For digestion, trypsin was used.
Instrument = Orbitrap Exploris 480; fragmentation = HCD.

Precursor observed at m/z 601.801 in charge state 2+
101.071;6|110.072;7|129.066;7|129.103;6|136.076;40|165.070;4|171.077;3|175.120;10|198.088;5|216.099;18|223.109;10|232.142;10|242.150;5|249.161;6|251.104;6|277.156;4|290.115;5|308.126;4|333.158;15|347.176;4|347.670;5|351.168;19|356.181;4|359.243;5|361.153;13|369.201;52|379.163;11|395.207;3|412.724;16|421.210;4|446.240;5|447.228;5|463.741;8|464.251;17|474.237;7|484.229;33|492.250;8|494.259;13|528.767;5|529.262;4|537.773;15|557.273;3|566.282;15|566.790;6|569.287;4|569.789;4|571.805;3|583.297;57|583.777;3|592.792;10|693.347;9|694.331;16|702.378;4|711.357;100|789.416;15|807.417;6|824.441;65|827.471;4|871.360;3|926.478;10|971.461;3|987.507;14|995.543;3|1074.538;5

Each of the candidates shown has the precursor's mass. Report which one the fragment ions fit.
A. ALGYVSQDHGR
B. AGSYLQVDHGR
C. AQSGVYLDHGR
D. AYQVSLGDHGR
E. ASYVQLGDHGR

B.

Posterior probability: 0.99
Peak assignments:
* 175.120 = y1
* 232.142 = y2
* 369.201 = y3
* 484.229 = y4
* 583.297 = y5
* 711.357 = y6
* 356.181 = y6^2+
* 824.441 = y7
* 412.724 = y7^2+
* 987.507 = y8
* 494.259 = y8^2+
* 1074.538 = y9
* 537.773 = y9^2+
* 566.282 = y10^2+
* 129.066 = b2
* 216.099 = b3
* 379.163 = b4
* 492.250 = b5
* 971.461 = b9
* 693.347 = y6-H2O
* 694.331 = y6-NH3
* 347.176 = y6-H2O^2+
* 347.670 = y6-NH3^2+
* 807.417 = y7-NH3
* 528.767 = y9-H2O^2+
* 529.262 = y9-NH3^2+
* 557.273 = y10-H2O^2+
* 198.088 = b3-H2O
* 361.153 = b4-H2O
* 474.237 = b5-H2O
* 101.071 = a2
* 351.168 = a4
* 464.251 = a5
* 592.792 = precursor-H2O^2+
* 223.109 = int. SY-CO
* 242.150 = int. LQ
* 249.161 = int. YL-CO
* 251.104 = int. SY
* 277.156 = int. YL
* 290.115 = int. GSY-H2O
* 308.126 = int. GSY
* 421.210 = int. GSYL
* 110.072 = imm(H)
* 136.076 = imm(Y)
Probably mixed in: M(+15.99)QHSLDDAIR/2 at m/z 601.29, with y3 359.243, y6 702.378, y7 789.416, y8 926.478